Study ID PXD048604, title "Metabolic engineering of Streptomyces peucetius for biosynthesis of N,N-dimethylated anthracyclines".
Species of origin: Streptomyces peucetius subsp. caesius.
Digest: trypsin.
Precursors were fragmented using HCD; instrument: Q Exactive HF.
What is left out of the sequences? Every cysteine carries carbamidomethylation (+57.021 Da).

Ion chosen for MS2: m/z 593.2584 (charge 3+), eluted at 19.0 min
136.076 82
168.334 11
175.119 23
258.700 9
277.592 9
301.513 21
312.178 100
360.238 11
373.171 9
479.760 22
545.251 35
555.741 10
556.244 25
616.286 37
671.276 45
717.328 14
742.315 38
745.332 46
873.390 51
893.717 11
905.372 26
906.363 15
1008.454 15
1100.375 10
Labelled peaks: 136.076 immonium Y; 175.119 y1; 312.178 y2; 373.171 b6++; 545.251 b4; 556.244 y4; 616.286 b5; 671.276 y5; 742.315 y6; 745.332 b6; 873.390 b7; 905.372 y7
Call: MRQEAEQYADEDHR (confidence 0.99)
PTMs: none | Formula: C71H108N24O28S | Calculated mass: 1776.7486 Da | Matched intensity: 77% | Backbone bonds with an ion: 9 of 13 | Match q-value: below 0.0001 | From protein: Chaperone protein DnaK (dnaK, A0ABY6IB50) | Protein positions: 486-499 | Organism: Streptomyces peucetius